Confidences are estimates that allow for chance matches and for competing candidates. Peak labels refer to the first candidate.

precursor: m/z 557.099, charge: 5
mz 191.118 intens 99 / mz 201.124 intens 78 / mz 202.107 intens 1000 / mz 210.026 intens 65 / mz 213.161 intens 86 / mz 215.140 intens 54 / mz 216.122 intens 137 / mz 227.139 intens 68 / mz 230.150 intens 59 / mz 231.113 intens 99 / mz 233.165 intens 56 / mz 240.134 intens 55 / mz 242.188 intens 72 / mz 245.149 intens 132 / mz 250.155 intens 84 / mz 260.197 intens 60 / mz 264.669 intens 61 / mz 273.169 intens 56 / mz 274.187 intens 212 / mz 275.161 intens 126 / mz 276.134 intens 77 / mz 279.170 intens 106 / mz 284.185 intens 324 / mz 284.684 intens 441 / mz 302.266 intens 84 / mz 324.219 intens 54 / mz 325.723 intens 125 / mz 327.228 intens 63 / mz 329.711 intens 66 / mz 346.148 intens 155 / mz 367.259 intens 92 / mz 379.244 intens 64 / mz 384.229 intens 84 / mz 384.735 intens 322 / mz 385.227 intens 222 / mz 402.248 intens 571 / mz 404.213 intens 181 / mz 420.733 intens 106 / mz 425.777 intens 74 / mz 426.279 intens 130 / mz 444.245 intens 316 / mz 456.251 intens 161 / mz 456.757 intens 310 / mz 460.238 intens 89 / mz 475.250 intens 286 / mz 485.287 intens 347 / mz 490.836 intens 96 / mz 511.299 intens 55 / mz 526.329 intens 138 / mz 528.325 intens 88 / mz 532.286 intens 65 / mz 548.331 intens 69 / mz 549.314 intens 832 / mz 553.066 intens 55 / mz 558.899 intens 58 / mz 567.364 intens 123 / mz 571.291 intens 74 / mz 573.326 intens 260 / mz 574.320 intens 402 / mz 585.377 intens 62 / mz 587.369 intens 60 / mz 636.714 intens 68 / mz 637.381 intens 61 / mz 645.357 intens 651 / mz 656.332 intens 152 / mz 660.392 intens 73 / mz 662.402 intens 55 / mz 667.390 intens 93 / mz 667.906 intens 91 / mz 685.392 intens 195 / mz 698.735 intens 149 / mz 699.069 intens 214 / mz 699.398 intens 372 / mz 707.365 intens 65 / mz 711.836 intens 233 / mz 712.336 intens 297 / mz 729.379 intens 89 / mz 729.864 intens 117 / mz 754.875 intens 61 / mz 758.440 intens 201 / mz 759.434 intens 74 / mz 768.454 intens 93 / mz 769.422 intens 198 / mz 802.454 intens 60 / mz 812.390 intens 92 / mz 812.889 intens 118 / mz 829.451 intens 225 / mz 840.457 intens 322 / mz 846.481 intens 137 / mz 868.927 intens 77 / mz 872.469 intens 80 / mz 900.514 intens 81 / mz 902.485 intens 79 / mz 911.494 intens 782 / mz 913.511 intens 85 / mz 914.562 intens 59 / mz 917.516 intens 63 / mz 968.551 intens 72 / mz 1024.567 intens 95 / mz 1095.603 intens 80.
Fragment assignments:
y4: 549.314
y3: 402.248
b4: 444.245
y7-NH3: 829.451
y2: 274.187
y7: 846.481
y4++: 275.161
b13++ iso1: 812.889
b13++: 812.390
b10-CH4SO: 1095.603
b14++: 868.927
b18+++: 707.365
y4-NH3: 532.286
y8: 917.516
b12++: 754.875
b2: 230.150
y5: 662.402
Best match: KTVDPM(ox)TLKEWYDIKAPSIFQVR (99%)
Modified residues: oxidation on M6; Molecular formula: C128H201N31O36S; Monoisotopic mass: 2780.4571 Da; Measured neutral mass: 2780.459 Da; Order not fixed by the main ion series: K1-T2, V3-D4, P5-Y12, P17-S18, V22-R23

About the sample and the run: Taxonomy: Ectocarpus siliculosus. Recorded for this sample: strain: Ec32; material: histones from isolated nuclei; extract: acid-extracted histones, SDS-PAGE gel band, protease digest. Enzyme: trypsin. Fragmentation was carried out by HCD, with Q Exactive HF-X as the instrument.